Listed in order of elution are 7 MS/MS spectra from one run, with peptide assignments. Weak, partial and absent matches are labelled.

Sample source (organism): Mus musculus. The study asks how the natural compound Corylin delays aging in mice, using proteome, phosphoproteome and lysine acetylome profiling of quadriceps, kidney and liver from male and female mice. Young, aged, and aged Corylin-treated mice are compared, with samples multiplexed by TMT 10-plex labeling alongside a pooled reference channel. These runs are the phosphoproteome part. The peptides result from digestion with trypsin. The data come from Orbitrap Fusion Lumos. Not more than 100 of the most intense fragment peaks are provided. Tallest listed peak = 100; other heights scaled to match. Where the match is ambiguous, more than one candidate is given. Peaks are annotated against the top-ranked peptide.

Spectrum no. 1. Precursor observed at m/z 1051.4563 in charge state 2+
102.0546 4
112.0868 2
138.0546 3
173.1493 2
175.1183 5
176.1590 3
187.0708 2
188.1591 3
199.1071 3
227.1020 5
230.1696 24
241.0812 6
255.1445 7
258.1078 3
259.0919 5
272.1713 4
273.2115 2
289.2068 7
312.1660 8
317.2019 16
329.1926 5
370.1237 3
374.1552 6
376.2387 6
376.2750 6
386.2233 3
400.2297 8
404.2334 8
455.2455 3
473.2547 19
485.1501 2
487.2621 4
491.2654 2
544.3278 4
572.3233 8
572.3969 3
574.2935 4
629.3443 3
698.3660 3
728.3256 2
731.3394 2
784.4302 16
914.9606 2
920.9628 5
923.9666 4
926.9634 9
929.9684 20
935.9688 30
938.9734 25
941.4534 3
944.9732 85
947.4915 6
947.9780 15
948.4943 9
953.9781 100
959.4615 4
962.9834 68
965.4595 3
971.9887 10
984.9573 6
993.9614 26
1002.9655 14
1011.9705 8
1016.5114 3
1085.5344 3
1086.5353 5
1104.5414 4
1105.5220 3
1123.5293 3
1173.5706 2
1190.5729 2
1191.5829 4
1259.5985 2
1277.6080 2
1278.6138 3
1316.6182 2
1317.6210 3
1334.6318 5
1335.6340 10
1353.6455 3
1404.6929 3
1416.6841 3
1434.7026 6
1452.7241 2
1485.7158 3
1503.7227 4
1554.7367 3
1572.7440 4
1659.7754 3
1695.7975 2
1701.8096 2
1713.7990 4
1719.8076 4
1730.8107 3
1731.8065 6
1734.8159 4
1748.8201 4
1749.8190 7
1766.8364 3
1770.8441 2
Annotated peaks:
112.0868 → imm(R-NH3)
175.1183 → y1
230.1696 → whole tag
255.1445 → y2-NH3
272.1713 → y2
289.2068 → a1
312.1660 → y3-NH3
317.2019 → b1
329.1926 → y3
376.2387 → a2
386.2233 → b2-H2O
400.2297 → y4
404.2334 → b2
473.2547 → b3-H3PO4
487.2621 → y5
572.3233 → b4-H3PO4
574.2935 → y6
629.3443 → b5-H3PO4
784.4302 → y8
947.4915 → y9
1016.5114 → y10-H3PO4
1190.5729 → y12-H3PO4
1277.6080 → y13-H3PO4
1278.6138 → y13-H3PO4 iso1
1334.6318 → y14-H3PO4
Suggested sequence: [TMT6plex]-SSS[Phospho]VGSSSS[Phospho]YPISSAGPR, probability 65% or [TMT6plex]-SSS[Phospho]VGSSS[Phospho]SYPISSAGPR, probability 15% or [TMT6plex]-SSS[Phospho]VGSS[Phospho]SSYPISSAGPR, probability 10% or [TMT6plex]-SSS[Phospho]VGS[Phospho]SSSYPISSAGPR, probability 5%
The fragments leave the site open.
Precursor neutral mass: 2100.898 Da

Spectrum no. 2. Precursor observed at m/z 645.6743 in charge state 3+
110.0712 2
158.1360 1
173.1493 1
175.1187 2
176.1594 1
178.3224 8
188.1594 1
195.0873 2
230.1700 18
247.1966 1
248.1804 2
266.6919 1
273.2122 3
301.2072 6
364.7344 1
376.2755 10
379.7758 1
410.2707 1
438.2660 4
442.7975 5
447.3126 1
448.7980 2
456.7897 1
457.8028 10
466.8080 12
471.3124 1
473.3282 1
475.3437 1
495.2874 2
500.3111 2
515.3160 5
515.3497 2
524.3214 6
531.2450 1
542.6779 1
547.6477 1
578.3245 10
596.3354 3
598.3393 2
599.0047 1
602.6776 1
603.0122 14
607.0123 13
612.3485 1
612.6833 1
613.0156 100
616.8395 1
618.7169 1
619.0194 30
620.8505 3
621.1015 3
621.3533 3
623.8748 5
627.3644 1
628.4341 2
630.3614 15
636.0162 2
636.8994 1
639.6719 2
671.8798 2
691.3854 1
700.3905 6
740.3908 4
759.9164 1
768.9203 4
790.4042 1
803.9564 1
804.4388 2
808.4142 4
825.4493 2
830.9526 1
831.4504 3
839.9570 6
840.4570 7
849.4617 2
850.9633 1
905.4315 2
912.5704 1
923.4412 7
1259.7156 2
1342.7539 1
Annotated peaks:
110.0712 → imm(H)
195.0873 → int HG
230.1700 → whole tag
266.6919 → y2 2+
273.2122 → a1
301.2072 → b1
376.2755 → y1
379.7758 → y4 2+
410.2707 → a2
438.2660 → b2
457.8028 → y6-H3PO4 2+
495.2874 → b3
515.3160 → y7-H3PO4 2+
515.3497 → y2-NH3
578.3245 → b4-H2O
596.3354 → b4
613.0156 → prec-H3PO4 3+
621.3533 → y9-H3PO4 2+
628.4341 → y3-NH3
639.6719 → prec-H2O 3+
671.8798 → y10-H3PO4 2+
700.3905 → y11-H3PO4 2+
768.9203 → y12-H3PO4 2+
790.4042 → b6-H2O
808.4142 → b6
905.4315 → b7-H2O
923.4412 → b7
1342.7539 → y10-H3PO4
Suggested sequence: [TMT6plex]-AHGTPDDS[Phospho]SLLRK[TMT6plex], probability 55% or [TMT6plex]-AHGTPDDSS[Phospho]LLRK[TMT6plex], probability 40%
The fragments leave the site open.
Precursor neutral mass: 1934.001 Da

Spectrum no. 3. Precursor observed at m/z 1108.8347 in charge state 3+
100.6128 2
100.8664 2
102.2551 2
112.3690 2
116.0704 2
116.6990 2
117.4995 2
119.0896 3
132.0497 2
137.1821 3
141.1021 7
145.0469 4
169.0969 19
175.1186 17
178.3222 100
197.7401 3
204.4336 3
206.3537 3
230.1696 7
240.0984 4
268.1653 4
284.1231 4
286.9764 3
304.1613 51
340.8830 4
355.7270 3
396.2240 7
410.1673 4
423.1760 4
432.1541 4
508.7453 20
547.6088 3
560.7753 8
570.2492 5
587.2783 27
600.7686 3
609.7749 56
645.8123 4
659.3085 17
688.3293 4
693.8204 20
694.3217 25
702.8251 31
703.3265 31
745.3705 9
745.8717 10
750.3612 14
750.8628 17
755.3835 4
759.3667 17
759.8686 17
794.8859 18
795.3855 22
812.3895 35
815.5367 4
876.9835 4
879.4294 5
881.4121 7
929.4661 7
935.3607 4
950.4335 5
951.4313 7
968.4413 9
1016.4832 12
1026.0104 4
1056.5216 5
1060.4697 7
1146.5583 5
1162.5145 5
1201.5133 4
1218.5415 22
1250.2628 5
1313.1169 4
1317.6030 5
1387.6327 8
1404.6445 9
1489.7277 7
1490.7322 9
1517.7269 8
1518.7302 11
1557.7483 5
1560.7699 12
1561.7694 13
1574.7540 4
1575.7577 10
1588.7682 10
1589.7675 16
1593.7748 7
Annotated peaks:
141.1021 → int AP-CO
169.0969 → int AP
175.1186 → y1
230.1696 → whole tag
268.1653 → int PAV
284.1231 → int PAD
304.1613 → y2
396.2240 → int PAVQ
508.7453 → b7 2+
570.2492 → y5-NH3
587.2783 → y5
600.7686 → b9-H2O 2+
609.7749 → b9 2+
659.3085 → b10 2+
693.8204 → b11-H2O 2+
694.3217 → b11-H2O 2+ iso1
702.8251 → b11 2+
703.3265 → b11 2+ iso1
750.3612 → b12-H2O 2+
750.8628 → b12-H2O 2+ iso1
755.3835 → b5-NH3
759.3667 → b12 2+
759.8686 → b12 2+ iso1
794.8859 → b13 2+
795.3855 → b13 2+ iso1
812.3895 → y7
881.4121 → y8-H3PO4
968.4413 → y9-H3PO4
1016.4832 → b7
1056.5216 → b18 2+
1201.5133 → b9-NH3
1218.5415 → b9
1317.6030 → b10
1404.6445 → b11
1489.7277 → a12
1490.7322 → a12 iso1
1517.7269 → b12
1518.7302 → b12 iso1
1560.7699 → a13
1561.7694 → a13 iso1
1588.7682 → b13
1589.7675 → b13 iso1
Suggested sequence: [TMT6plex]-EARGEEDSDVSLAPAVQQM[Oxidation]SS[Phospho]PQPADER, probability 85% or other, probability 15%
Modifications: a TMT 6/10/11-plex tag on the N-terminus, oxidation on M19 and phosphorylation on S21
Formula: C129[13C]4H216N38[15N]O56PS
Calculated monoisotopic mass: 3323.4816 Da
Precursor mass error: +0.2 ppm
Precursor neutral mass: 3323.482 Da

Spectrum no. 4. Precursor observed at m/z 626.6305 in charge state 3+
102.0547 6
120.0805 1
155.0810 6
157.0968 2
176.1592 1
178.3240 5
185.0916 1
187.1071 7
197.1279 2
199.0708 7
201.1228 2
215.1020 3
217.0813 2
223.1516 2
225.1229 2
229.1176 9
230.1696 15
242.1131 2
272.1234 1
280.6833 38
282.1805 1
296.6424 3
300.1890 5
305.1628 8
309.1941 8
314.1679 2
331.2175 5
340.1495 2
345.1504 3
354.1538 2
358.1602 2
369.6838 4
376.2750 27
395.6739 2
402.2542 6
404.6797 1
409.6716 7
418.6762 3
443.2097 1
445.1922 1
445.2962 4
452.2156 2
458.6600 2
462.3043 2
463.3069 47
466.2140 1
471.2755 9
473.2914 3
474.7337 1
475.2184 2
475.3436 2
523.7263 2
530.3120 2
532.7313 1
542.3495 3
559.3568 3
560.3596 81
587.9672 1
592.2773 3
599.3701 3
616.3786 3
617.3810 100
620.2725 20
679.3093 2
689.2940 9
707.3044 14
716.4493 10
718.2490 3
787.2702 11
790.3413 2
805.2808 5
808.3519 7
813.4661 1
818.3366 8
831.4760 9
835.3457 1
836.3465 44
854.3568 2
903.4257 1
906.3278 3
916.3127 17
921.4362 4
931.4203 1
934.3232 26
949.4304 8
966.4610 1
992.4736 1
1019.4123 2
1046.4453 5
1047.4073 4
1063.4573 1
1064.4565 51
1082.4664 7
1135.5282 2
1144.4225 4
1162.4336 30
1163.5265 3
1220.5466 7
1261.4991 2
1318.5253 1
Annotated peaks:
102.0547 → imm(E)
155.0810 → int GP
157.0968 → int VG
185.0916 → int PS
187.1071 → int DV-CO
199.0708 → int SE-H2O
201.1228 → int LD-CO
215.1020 → int DV
217.0813 → int SE
223.1516 → y2-H2O 2+
229.1176 → int LD
230.1696 → whole tag
242.1131 → int GPS
272.1234 → int DVG
280.6833 → y3 2+
300.1890 → y4-H2O 2+
309.1941 → y4 2+
331.2175 → b1
340.1495 → int ELD-H2O
358.1602 → int ELD
376.2750 → y1
402.2542 → b2
445.1922 → int SELD
445.2962 → y2-H2O
463.3069 → y2
471.2755 → b3-H3PO4
542.3495 → y3-H2O
560.3596 → y3
599.3701 → y4-H2O
617.3810 → y4
620.2725 → b4-H3PO4
707.3044 → b5-H3PO4
716.4493 → y5
718.2490 → b4
787.2702 → b5-H2O
805.2808 → b5
813.4661 → y6-H2O
831.4760 → y6
836.3465 → b6-H3PO4
906.3278 → a6
916.3127 → b6-H2O
934.3232 → b6
949.4304 → b7-H3PO4
1019.4123 → a7
1047.4073 → b7
1064.4565 → b8-H3PO4
1144.4225 → b8-H2O
1162.4336 → b8
1163.5265 → b9-H3PO4
1220.5466 → b10-H3PO4
1261.4991 → b9
1318.5253 → b10
Suggested sequence: [TMT6plex]-TAS[Phospho]C[Methylthio]SELDVGPSK[TMT6plex], probability 99%
Modifications: a TMT 6/10/11-plex tag on the N-terminus, phosphorylation on S3, methylthio (MMTS) blocking on C4 and a TMT 6/10/11-plex tag on K13
Formula: C69[13C]8H131N16[15N]2O29PS2
Calculated monoisotopic mass: 1876.8717 Da
Precursor mass error: -1.1 ppm
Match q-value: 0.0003
Precursor neutral mass: 1876.870 Da

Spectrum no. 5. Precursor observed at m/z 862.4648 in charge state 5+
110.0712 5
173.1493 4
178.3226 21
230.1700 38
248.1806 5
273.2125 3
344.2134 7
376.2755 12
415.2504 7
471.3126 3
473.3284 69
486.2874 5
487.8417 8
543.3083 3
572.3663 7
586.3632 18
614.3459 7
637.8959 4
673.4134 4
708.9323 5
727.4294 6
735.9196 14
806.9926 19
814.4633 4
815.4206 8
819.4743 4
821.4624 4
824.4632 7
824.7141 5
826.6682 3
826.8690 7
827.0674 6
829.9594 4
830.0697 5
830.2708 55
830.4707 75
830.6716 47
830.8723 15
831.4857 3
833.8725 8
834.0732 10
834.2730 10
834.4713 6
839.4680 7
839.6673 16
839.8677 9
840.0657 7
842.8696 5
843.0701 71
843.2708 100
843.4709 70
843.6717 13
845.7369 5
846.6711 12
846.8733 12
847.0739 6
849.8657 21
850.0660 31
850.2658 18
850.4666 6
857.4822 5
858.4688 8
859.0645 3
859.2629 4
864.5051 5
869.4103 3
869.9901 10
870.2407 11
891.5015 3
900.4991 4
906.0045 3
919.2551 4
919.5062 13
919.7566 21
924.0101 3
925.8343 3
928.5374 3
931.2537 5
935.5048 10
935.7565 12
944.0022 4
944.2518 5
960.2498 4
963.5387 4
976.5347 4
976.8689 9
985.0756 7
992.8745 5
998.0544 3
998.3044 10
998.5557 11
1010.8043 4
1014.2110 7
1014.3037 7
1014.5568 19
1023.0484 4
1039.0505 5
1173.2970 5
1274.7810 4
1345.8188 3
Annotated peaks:
230.1700 → whole tag
344.2134 → b1
376.2755 → y1
415.2504 → b2
473.3284 → y2
486.2874 → b3
543.3083 → b4
586.3632 → b8 2+
614.3459 → b5
727.4294 → b6
735.9196 → b11 2+
814.4633 → b7
829.9594 → b13 2+
842.8696 → prec-H3PO4 5+
857.4822 → b20 3+
858.4688 → b14 2+
859.0645 → prec-NH3 5+
859.2629 → prec-NH3 5+ iso1
900.4991 → b21 3+
963.5387 → b16 2+
976.5347 → b23 3+
976.8689 → b23 3+ iso1
Suggested sequence: [TMT6plex]-NAAGAISK[TMT6plex]PSDSTGPITAK[TMT6plex]DEVELPRIS[Phospho]M[Oxidation]DPK[TMT6plex], probability 45% or [TMT6plex]-NAAGAISK[TMT6plex]PSDSTGPIT[Phospho]AK[TMT6plex]DEVELPRISM[Oxidation]DPK[TMT6plex], probability 45%
The fragments leave the site open.
Precursor neutral mass: 4307.288 Da

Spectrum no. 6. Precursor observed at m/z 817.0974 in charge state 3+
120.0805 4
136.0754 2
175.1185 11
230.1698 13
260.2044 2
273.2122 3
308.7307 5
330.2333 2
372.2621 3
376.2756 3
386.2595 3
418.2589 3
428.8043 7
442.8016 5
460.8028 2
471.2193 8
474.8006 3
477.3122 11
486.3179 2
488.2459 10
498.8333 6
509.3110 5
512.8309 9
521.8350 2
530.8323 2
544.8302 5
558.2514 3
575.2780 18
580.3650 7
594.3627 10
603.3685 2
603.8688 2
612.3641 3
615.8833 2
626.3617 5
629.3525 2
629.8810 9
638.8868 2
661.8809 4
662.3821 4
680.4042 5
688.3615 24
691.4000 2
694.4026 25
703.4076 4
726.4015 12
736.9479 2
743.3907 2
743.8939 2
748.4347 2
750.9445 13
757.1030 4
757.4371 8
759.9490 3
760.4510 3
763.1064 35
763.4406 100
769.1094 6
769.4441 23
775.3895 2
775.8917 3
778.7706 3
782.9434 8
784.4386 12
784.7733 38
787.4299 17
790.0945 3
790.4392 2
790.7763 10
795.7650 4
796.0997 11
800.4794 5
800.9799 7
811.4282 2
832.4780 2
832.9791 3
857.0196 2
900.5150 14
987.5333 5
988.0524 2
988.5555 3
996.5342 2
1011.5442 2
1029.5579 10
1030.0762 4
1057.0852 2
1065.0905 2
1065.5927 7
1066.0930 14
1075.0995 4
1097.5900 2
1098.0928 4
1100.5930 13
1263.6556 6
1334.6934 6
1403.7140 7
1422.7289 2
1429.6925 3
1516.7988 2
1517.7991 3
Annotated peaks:
136.0754 → imm(Y)
175.1185 → y1
230.1698 → whole tag
418.2589 → b3 2+
471.2193 → y4-NH3
474.8006 → b4 2+
488.2459 → y4
509.3110 → b5-H3PO4 2+
544.8302 → b6-H3PO4 2+
558.2514 → y5-NH3
575.2780 → y5
626.3617 → b7-H3PO4 2+
661.8809 → b8-H3PO4 2+
662.3821 → b8-H3PO4 2+ iso1
688.3615 → y6
726.4015 → b9-H3PO4 2+
775.3895 → b9 2+
775.8917 → b9 2+ iso1
782.9434 → b10-H3PO4 2+
784.4386 → prec-H3PO4 3+
787.4299 → y7
795.7650 → prec-CH4SO 3+
811.4282 → prec-NH3 3+
832.4780 → b11-H3PO4 2+
832.9791 → b11-H3PO4 2+ iso1
900.5150 → y8
988.0524 → y16-H3PO4 2+
988.5555 → y16-H3PO4 2+ iso1
1011.5442 → y9-H2O
1029.5579 → y9
1097.5900 → b5-H2O
1100.5930 → y10
1263.6556 → y11
1334.6934 → y12
1403.7140 → b8-NH3
1516.7988 → y14-H3PO4
1517.7991 → y14-H3PO4 iso1
Suggested sequence: [TMT6plex]-M[Oxidation]K[TMT6plex]TIS[Phospho]AYAELVISPSER, probability 99%
Modifications: a TMT 6/10/11-plex tag on the N-terminus, oxidation on M1, a TMT 6/10/11-plex tag on K2 and phosphorylation on S5
Formula: C99[13C]8H180N23[15N]2O35PS
Calculated monoisotopic mass: 2448.2741 Da
Precursor mass error: -1.5 ppm
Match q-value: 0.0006
Precursor neutral mass: 2448.270 Da

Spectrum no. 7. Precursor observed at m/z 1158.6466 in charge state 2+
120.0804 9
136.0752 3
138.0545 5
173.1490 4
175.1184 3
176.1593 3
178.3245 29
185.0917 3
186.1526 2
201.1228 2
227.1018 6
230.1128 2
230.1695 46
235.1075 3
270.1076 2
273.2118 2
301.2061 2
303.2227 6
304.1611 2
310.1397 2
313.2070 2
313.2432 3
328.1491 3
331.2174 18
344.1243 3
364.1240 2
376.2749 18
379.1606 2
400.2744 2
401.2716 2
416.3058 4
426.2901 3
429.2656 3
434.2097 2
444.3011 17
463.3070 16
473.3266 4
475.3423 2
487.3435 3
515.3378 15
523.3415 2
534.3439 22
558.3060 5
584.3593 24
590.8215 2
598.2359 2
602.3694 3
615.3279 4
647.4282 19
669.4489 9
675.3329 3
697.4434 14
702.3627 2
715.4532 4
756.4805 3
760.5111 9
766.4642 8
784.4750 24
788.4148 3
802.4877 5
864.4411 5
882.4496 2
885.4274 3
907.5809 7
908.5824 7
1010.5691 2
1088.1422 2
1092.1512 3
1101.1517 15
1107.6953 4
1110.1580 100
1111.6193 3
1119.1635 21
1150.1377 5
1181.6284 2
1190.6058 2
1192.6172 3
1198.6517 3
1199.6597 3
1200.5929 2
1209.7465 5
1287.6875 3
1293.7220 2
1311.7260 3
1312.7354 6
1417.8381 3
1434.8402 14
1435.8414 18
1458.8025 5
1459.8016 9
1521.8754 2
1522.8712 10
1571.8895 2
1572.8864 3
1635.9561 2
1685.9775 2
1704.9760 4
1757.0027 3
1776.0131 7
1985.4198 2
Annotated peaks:
120.0804 → imm(F)
230.1695 → whole tag
303.2227 → a1
310.1397 → int PET-H2O
328.1491 → int PET
331.2174 → b1
376.2749 → y1
416.3058 → a2
426.2901 → b2-H2O
444.3011 → b2
463.3070 → y2
487.3435 → a3
515.3378 → b3
534.3439 → y3
584.3593 → b4-H2O
602.3694 → b4
647.4282 → y4
675.3329 → int PETSLF
697.4434 → b5-H2O
715.4532 → b5
760.5111 → y5
784.4750 → b6-H3PO4
864.4411 → b6-H2O
882.4496 → b6
907.5809 → y6
908.5824 → y6 iso1
1010.5691 → b8-H3PO4
1107.6953 → y8
1111.6193 → b9-H3PO4
1150.1377 → prec-NH3 2+
1198.6517 → b10-H3PO4
1199.6597 → b10-H3PO4 iso1
1311.7260 → b11-H3PO4
1434.8402 → y11
1435.8414 → y11 iso1
1458.8025 → b12-H3PO4
1571.8895 → b13-H3PO4
1572.8864 → b13-H3PO4 iso1
Suggested sequence: [TMT6plex]-TLASLS[Phospho]PETSLFIIASK[TMT6plex], probability 95%
Modifications: a TMT 6/10/11-plex tag on the N-terminus, phosphorylation on S6 and a TMT 6/10/11-plex tag on K17
Formula: C97[13C]8H177N20[15N]2O33P
Calculated monoisotopic mass: 2315.2795 Da
Precursor mass error: -0.4 ppm
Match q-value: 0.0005
Precursor neutral mass: 2315.279 Da